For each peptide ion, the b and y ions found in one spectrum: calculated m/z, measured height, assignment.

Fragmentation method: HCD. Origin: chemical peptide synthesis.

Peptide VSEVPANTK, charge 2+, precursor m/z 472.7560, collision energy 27
[147.113, 6] <y1>,
[187.108, 25] <b2>,
[248.160, 3] <y2>,
[265.650, 7] <y5(2+)>,
[316.150, 32] <b3>,
[415.219, 8] <b4>,
[433.241, 4] <y4>,
[530.293, 100] <y5>,
[629.362, 23] <y6>,
[758.404, 26] <y7>,
[845.436, 37] <y8>

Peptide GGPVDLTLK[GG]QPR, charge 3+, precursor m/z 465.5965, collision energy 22
[115.050, 18] <b2>,
[212.103, 11] <b3>,
[272.172, 39] <y2>,
[311.171, 7] <b4>,
[321.688, 36] <y4(2+)>,
[378.230, 25] <y5(2+)>,
[400.230, 46] <y3>,
[426.198, 7] <b5>,
[428.754, 29] <y6(2+)>,
[485.296, 18] <y7(2+)>,
[498.280, 4] <b9(2+)>,
[539.282, 7] <b6>,
[542.809, 46] <y8(2+)>,
[592.343, 36] <y9(2+)>,
[640.330, 7] <b7>,
[640.870, 100] <y10(2+)>,
[642.368, 36] <y4>,
[755.452, 11] <y5>,
[856.500, 7] <y6>

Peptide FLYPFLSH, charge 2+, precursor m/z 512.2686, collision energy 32
[156.077, 33] <y1>,
[243.109, 65] <y2>,
[261.160, 73] <b2>,
[300.661, 41] <y5(2+)>,
[356.193, 30] <y3>,
[382.192, 11] <y6(2+)>,
[424.223, 1] <b3>,
[503.261, 24] <y4>,
[521.276, 7] <b4>,
[600.314, 100] <y5>,
[763.377, 45] <y6>,
[876.461, 3] <y7>

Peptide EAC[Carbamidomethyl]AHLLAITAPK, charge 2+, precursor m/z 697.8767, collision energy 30
[147.113, 25] <y1>,
[201.087, 3] <b2>,
[244.166, 100] <y2>,
[315.203, 16] <y3>,
[361.118, 13] <b3>,
[416.250, 13] <y4>,
[432.155, 2] <b4>,
[482.303, 16] <y9(2+)>,
[517.821, 5] <y10(2+)>,
[529.334, 6] <y5>,
[569.214, 17] <b5>,
[597.837, 27] <y11(2+)>,
[600.372, 11] <y6>,
[633.355, 17] <y12(2+)>,
[682.298, 27] <b6>,
[713.456, 24] <y7>,
[795.382, 20] <b7>,
[826.540, 29] <y8>,
[866.419, 27] <b8>,
[963.599, 23] <y9>,
[979.503, 20] <b9>,
[1034.636, 13] <y10>,
[1080.551, 9] <b10>,
[1151.588, 11] <b11>,
[1194.666, 3] <y11>

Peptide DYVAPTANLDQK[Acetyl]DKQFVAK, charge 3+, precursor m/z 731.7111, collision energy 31
[147.113, 7] <y1>,
[218.150, 13] <y2>,
[279.098, 100] <b2>,
[317.218, 10] <y3>,
[378.166, 46] <b3>,
[449.203, 6] <b4>,
[464.287, 8] <y4>,
[592.345, 5] <y5>,
[624.833, 2] <y10(2+)>,
[720.440, 8] <y6>,
[738.396, 8] <y12(2+)>,
[773.915, 11] <y13(2+)>,
[824.439, 14] <y14(2+)>,
[835.467, 5] <y7>,
[872.965, 49] <y15(2+)>,
[908.484, 25] <y16(2+)>,
[958.018, 6] <y17(2+)>,
[1005.573, 3] <y8>,
[1133.631, 8] <y9>,
[1248.658, 10] <y10>,
[1361.742, 2] <y11>

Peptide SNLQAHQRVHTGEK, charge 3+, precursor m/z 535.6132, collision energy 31
[147.113, 14] <y1>,
[202.082, 57] <b2>,
[276.155, 1] <y2>,
[315.166, 15] <b3>,
[333.177, 8] <y3>,
[413.730, 4] <y7(2+)>,
[434.225, 15] <y4>,
[443.225, 2] <b4>,
[468.244, 1] <b8(2+)>,
[477.759, 15] <y8(2+)>,
[514.262, 2] <b5>,
[546.289, 40] <y9(2+)>,
[571.283, 7] <y5>,
[581.807, 72] <y10(2+)>,
[586.308, 4] <b10(2+)>,
[636.831, 23] <b11(2+)>,
[645.837, 81] <y11(2+)>,
[651.321, 7] <b6>,
[665.342, 2] <b12(2+)>,
[670.352, 4] <y6>,
[702.379, 100] <y12(2+)>,
[729.863, 19] <b13(2+)>,
[759.400, 13] <y13(2+)>,
[954.512, 5] <y8>